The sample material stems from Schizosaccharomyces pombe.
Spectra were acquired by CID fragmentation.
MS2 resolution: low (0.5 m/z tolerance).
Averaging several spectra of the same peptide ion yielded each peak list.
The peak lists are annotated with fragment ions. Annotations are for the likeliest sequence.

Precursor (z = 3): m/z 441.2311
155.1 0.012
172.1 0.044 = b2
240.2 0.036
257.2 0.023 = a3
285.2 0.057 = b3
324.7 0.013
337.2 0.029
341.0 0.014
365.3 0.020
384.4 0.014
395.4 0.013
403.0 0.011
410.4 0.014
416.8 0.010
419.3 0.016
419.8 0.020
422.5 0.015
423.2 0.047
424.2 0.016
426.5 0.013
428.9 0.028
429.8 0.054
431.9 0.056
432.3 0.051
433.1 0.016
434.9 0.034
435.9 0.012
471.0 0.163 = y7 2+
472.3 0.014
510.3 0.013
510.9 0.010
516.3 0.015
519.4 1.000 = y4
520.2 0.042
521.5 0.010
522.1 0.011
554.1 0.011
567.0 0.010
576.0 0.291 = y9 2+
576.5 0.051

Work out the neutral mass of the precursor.
The expression (m/z − 1.00728) × 3 evaluates to 1320.671 Da.

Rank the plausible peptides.
GNIPYEEKPFK (95%)

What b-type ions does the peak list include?
b2 and b3.

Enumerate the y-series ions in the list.
y4, y7 and y9.

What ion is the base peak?
Ion y4 is the peak at m/z 519.4: the last 4 residues (KPFK), charge 1+.